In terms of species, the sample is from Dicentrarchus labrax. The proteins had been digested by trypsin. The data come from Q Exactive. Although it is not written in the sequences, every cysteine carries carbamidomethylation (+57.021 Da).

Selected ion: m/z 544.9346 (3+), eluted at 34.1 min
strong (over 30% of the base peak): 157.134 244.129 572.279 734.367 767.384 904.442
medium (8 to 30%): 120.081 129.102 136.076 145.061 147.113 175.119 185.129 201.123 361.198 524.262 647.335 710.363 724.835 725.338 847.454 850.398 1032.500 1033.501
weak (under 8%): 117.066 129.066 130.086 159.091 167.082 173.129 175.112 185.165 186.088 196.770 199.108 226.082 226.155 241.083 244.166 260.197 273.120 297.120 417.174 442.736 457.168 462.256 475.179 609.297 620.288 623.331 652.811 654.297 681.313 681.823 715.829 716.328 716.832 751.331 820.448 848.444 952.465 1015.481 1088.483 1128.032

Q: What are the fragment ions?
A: 175.119 = y1+ +R | 361.198 = y2+ +W | 524.262 = y3+ +Y | 623.331 = y4+ +V | 710.363 = y5+ +S | 767.384 = y6+ +G | 904.442 = y7+ +H | 1032.500 = y8+ +Q | 609.297 = y10++ +GQ | 652.811 = y11++ +S | 724.835 = y13++ +SG | 185.129 = b2+ +AL | 1015.481 = y8-NH3+ | 715.829 = y13-H2O++ | 716.328 = y13-NH3++ | 157.134 = a2+ | 244.166 = a3+ | 117.066 = internal SG-CO | 145.061 = internal SG | 173.129 = internal LS-CO | 186.088 = internal GQ | 201.123 = internal LS | 244.129 = internal GSV | 273.120 = internal SGQ | 136.076 = immonium Y | 159.091 = immonium W | 716.832 = y13-NH3++ isotope | 725.338 = y13++ isotope | 1033.501 = y8+ isotope

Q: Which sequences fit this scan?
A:
  ALSGSGQQHGSVYWR: 0.99

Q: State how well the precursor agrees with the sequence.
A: From the calculated m/z, 544.9341, an error of +0.9 ppm follows.